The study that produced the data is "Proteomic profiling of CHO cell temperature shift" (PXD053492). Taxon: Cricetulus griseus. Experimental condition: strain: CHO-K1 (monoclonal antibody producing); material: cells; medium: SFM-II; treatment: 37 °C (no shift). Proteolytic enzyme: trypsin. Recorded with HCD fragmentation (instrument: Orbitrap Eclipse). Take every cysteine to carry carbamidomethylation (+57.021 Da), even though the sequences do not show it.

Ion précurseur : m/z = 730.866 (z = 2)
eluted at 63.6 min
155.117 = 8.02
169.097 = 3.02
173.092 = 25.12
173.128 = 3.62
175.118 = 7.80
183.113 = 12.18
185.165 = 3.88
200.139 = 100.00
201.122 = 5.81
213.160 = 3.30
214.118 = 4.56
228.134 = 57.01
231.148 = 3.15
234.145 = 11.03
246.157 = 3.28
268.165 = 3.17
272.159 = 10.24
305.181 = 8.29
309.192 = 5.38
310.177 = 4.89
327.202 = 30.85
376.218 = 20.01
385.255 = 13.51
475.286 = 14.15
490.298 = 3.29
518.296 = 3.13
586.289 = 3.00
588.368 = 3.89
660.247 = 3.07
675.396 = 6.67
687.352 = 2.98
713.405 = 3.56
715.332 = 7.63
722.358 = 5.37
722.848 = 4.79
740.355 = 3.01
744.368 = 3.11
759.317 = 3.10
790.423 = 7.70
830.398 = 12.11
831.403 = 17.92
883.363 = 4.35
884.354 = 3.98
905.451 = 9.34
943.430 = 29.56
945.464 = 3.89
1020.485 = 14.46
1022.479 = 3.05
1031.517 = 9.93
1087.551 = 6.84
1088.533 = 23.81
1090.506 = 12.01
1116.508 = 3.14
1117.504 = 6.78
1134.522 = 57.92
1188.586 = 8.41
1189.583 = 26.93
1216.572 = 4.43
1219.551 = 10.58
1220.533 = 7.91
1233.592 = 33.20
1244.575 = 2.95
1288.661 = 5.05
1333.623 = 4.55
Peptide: NLVNDDDSIVAASK
Estimated confidence: 0.99
Modifications: none | Chemical formula: C60H101N17O25 | Bond coverage: 11 of 13 | Order taken from the database: N1-L2, S13-K14
Annotated peaks: 200.139 a2, 1134.522 y11, 228.134 b2, 1233.592 y12, 327.202 b3, 376.218 y4, 1020.485 y10, 475.286 y5, 183.113 internal SI-18, 234.145 y2, 905.451 y9, 305.181 y3, 790.423 y8, 1117.504 y11-17, 675.396 y7, 201.122 internal SI, 309.192 b3-18, 310.177 b3-17, 214.118 internal VN, 1216.572 y12-17, 588.368 y6, 185.165 internal LV-28, 173.128 internal SI-28, 213.160 internal LV, 1116.508 y11-18